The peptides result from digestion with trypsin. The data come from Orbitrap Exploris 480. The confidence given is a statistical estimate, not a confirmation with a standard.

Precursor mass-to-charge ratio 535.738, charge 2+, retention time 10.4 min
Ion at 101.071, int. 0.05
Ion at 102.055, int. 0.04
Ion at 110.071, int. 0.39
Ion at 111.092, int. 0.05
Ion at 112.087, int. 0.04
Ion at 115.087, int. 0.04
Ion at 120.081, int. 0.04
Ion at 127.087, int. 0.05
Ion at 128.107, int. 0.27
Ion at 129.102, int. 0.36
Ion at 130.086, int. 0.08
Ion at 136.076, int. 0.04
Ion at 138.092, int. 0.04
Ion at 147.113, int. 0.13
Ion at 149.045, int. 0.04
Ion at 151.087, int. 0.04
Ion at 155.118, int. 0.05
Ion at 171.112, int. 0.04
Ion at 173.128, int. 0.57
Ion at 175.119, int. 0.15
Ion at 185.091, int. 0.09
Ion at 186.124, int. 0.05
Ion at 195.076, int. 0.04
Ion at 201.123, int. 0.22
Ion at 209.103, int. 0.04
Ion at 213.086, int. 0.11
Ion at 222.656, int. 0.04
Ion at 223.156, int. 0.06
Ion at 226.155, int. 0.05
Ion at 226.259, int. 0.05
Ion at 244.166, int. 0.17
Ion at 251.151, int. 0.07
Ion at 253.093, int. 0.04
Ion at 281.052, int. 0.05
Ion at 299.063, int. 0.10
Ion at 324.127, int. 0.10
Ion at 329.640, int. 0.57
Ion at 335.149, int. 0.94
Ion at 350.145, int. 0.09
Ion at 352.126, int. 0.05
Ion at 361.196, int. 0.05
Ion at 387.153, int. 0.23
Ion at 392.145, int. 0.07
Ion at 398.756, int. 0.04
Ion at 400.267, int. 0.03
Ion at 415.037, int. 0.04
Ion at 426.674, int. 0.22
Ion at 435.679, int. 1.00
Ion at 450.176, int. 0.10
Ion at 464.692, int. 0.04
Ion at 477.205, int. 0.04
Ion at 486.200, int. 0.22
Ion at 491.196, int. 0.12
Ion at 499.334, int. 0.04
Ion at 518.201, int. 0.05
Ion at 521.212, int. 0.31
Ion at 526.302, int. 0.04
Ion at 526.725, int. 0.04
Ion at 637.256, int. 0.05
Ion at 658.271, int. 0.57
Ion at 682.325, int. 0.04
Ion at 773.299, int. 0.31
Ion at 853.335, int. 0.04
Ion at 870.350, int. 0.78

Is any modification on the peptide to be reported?
Yes, record carbamidomethylation on C8.

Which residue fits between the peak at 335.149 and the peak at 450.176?
A residue mass of 115.027, that of aspartate (D), matches the observed gap of 115.027.

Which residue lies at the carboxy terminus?
That is arginine (R).

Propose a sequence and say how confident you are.
VTPDHADC[Carbamidomethyl]R
Probability correct: 99%

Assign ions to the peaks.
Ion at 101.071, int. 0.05 [?]
Ion at 102.055, int. 0.04 [?]
Ion at 110.071, int. 0.39 [imm H]
Ion at 111.092, int. 0.05 [?]
Ion at 112.087, int. 0.04 [imm R-NH3]
Ion at 115.087, int. 0.04 [?]
Ion at 120.081, int. 0.04 [?]
Ion at 127.087, int. 0.05 [?]
Ion at 128.107, int. 0.27 [?]
Ion at 129.102, int. 0.36 [?]
Ion at 130.086, int. 0.08 [?]
Ion at 136.076, int. 0.04 [?]
Ion at 138.092, int. 0.04 [?]
Ion at 147.113, int. 0.13 [?]
Ion at 149.045, int. 0.04 [?]
Ion at 151.087, int. 0.04 [?]
Ion at 155.118, int. 0.05 [?]
Ion at 171.112, int. 0.04 [?]
Ion at 173.128, int. 0.57 [a2]
Ion at 175.119, int. 0.15 [y1]
Ion at 185.091, int. 0.09 [int PD-CO]
Ion at 186.124, int. 0.05 [?]
Ion at 195.076, int. 0.04 [?]
Ion at 201.123, int. 0.22 [b2]
Ion at 209.103, int. 0.04 [int HA]
Ion at 213.086, int. 0.11 [int PD]
Ion at 222.656, int. 0.04 [?]
Ion at 223.156, int. 0.06 [?]
Ion at 226.155, int. 0.05 [?]
Ion at 226.259, int. 0.05 [?]
Ion at 244.166, int. 0.17 [?]
Ion at 251.151, int. 0.07 [?]
Ion at 253.093, int. 0.04 [int DH]
Ion at 281.052, int. 0.05 [?]
Ion at 299.063, int. 0.10 [?]
Ion at 324.127, int. 0.10 [int DHA]
Ion at 329.640, int. 0.57 [y5^2]
Ion at 335.149, int. 0.94 [y2]
Ion at 350.145, int. 0.09 [int PDH]
Ion at 352.126, int. 0.05 [?]
Ion at 361.196, int. 0.05 [?]
Ion at 387.153, int. 0.23 [y6^2]
Ion at 392.145, int. 0.07 [?]
Ion at 398.756, int. 0.04 [?]
Ion at 400.267, int. 0.03 [?]
Ion at 415.037, int. 0.04 [?]
Ion at 426.674, int. 0.22 [y7-H2O^2]
Ion at 435.679, int. 1.00 [y7^2]
Ion at 450.176, int. 0.10 [y3]
Ion at 464.692, int. 0.04 [?]
Ion at 477.205, int. 0.04 [?]
Ion at 486.200, int. 0.22 [y8^2]
Ion at 491.196, int. 0.12 [?]
Ion at 499.334, int. 0.04 [?]
Ion at 518.201, int. 0.05 [?]
Ion at 521.212, int. 0.31 [y4]
Ion at 526.302, int. 0.04 [?]
Ion at 526.725, int. 0.04 [?]
Ion at 637.256, int. 0.05 [?]
Ion at 658.271, int. 0.57 [y5]
Ion at 682.325, int. 0.04 [?]
Ion at 773.299, int. 0.31 [y6]
Ion at 853.335, int. 0.04 [?]
Ion at 870.350, int. 0.78 [y7]

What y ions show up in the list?
y1, y2, y3, y4, y5, y6, y7 and y8.